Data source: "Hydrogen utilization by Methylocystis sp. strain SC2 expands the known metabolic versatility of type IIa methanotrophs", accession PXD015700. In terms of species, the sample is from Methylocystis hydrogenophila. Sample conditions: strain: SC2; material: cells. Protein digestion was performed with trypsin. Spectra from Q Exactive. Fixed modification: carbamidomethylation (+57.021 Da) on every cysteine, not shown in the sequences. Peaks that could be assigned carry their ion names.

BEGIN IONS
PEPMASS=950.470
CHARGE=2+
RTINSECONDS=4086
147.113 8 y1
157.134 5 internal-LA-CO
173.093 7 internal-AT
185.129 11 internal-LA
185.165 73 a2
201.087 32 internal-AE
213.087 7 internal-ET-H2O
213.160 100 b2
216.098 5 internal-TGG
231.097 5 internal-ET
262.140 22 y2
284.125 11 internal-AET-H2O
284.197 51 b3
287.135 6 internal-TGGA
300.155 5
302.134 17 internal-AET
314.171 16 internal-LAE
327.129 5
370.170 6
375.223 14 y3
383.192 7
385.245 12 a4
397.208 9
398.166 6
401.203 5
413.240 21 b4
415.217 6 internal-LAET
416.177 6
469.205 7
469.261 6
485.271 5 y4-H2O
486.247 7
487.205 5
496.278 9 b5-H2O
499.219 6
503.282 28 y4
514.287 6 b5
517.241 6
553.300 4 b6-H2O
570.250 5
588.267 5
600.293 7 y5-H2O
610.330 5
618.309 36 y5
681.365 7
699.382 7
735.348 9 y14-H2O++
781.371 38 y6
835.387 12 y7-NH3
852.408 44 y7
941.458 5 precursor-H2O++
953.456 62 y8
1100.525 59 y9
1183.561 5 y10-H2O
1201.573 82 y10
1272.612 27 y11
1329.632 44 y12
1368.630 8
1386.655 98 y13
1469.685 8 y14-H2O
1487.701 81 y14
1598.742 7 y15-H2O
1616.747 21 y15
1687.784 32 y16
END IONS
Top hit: VLAETGGATFTAYDQIDK - confident, 99%
PTMs: none; Theoretical neutral mass: 1898.9262 Da; Explained intensity: 90%